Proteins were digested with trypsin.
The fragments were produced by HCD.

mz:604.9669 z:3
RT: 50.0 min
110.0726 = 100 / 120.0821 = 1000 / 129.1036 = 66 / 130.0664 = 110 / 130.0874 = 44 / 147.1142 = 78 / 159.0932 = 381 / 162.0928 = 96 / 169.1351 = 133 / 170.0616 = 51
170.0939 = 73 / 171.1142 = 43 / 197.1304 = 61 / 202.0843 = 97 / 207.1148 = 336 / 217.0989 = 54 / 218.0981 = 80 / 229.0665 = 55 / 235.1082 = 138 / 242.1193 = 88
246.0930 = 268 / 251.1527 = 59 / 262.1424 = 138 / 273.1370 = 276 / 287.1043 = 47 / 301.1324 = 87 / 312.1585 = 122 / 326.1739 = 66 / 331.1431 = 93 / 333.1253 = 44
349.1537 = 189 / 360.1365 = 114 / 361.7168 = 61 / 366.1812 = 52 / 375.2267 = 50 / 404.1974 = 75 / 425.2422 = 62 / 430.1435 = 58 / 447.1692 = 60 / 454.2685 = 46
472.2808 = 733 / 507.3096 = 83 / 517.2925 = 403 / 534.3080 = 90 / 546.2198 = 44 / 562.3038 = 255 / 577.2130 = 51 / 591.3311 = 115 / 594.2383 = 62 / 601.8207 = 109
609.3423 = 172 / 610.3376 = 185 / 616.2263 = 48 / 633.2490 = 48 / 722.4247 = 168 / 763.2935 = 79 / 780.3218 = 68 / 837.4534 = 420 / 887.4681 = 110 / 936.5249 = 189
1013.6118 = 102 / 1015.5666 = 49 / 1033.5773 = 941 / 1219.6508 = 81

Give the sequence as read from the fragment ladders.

A precursor at m/z 604.9669 with charge 3+ means a neutral mass of 1811.879 Da.

y ions: C-terminus first, starting mass water plus a proton (19.018):
y1 147.1142: +128.0964 = K
y2 262.1424: +115.0282 = a gap consistent with D
y3 375.2267: +113.0843 = L/I
y4 472.2808: +97.0541 = P
y5 609.3423: +137.0615 = H
y6 722.4247: +113.0824 = L/I
y7 837.4534: +115.0287 = D
y8 936.5249: +99.0715 = V
y9 1033.5773: +97.0524 = P
y10 1219.6508: +186.0735 = W
What is left from the last y ion to MH+: 593.24 = a gap (residues unknown)

b ladder, starting at 1.007 for a proton, read from the N-terminus:
b2 235.1082: +234.1009 = a mass that would fit A + Y, or F + S, or H + P
b3 349.1537: +114.0455 = N
b5 594.2383: +245.0846 = a mass that would fit M + N
b6 780.3218: +186.0835 = W

Sequence with mass gaps: <gap 234.1009>N<gap 245.0846>WPVDLHPL<gap 115.0282>K. Each L may be isoleucine.

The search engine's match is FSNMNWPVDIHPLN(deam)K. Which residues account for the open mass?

FS accounts for the 234.1009 gap (calc. 234.100).
MN accounts for the 245.0846 gap (calc. 245.083).
N(deam) accounts for the 115.0282 gap (calc. 115.027).
Whole peptide: calculated 1811.866 Da, measured 1811.879.

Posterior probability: 0.99
Annotation: 110.07 = immonium H | 120.08 = immonium F | 129.10 = y(1)-H2O+ | 130.09 = y(1)-NH3+ | 147.11 = y(1)+ | 159.09 = immonium W | 169.14 = int. PV-CO | 197.13 = int. PV | 202.08 = int. SN | 207.11 = a(2)+ | 217.10 = b(2)-H2O+ | 218.10 = int. NM-CO | 235.11 = b(2)+ | 246.09 = int. NM | 251.15 = int. IH | 262.14 = y(2)+ | 273.14 = int. NW-CO | 301.13 = int. NW | 312.16 = int. PVD | 326.17 = int. PLN(deam) | 331.14 = b(3)-H2O+ | 333.13 = int. SNM | 349.15 = b(3)+ | 360.14 = int. NMN | 361.72 = y(6)++ | 366.18 = int. DIH | 375.23 = y(3)+ | 425.24 = int. PVDI | 447.17 = int. SNMN | 454.27 = y(4)-H2O+ | 472.28 = y(4)+ | 517.29 = y(9)++ | 546.22 = int. NMNW | 562.30 = int. PVDIH | 577.21 = b(5)-NH3+ | 594.24 = b(5)+ | 601.82 = y(10)-NH3++ | 609.34 = y(5)+ | 610.34 = y(10)++ | 722.42 = y(6)+ | 763.29 = b(6)-NH3+ | 780.32 = b(6)+ | 837.45 = y(7)+ | 936.52 = y(8)+ | 1015.57 = y(9)-H2O+ | 1033.58 = y(9)+ | 1219.65 = y(10)+